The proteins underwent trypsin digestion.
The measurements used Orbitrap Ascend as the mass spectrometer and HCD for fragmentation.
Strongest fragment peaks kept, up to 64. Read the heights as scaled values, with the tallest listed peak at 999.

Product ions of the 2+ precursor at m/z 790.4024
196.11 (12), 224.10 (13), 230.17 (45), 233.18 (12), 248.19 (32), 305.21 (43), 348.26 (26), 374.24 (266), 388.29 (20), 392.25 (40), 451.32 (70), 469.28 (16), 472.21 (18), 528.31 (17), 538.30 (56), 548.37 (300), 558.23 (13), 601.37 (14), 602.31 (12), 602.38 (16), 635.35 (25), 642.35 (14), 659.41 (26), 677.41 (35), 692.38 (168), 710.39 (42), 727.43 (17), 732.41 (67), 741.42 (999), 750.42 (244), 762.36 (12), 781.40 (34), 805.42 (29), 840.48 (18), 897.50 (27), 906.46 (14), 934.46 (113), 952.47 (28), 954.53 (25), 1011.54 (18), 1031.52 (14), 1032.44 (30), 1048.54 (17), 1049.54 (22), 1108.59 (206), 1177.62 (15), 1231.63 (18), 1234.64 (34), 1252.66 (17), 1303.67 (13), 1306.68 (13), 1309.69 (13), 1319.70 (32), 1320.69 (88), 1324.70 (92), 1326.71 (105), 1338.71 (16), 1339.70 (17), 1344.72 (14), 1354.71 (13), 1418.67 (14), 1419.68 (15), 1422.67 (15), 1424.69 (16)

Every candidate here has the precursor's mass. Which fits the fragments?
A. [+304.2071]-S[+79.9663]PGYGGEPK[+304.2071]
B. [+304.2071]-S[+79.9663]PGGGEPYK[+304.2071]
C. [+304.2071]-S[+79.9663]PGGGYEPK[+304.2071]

Best fit: C
b and y ions that find a matching peak: 8 for A, 7 for B and 10 for C.

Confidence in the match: secure
What each peak is:
451.32  y1
548.37  y2
677.41  y3
840.48  y4
897.50  y5
954.53  y6
1011.54  y7
1108.59  y8
472.21  b1
1032.44  b7
659.41  y3-H2O
528.31  b3-H3PO4
642.35  b5-H3PO4
805.42  b6-H3PO4
934.46  b7-H3PO4
741.42  parent-H3PO4++
781.40  parent-H2O++
305.21  cleaved tag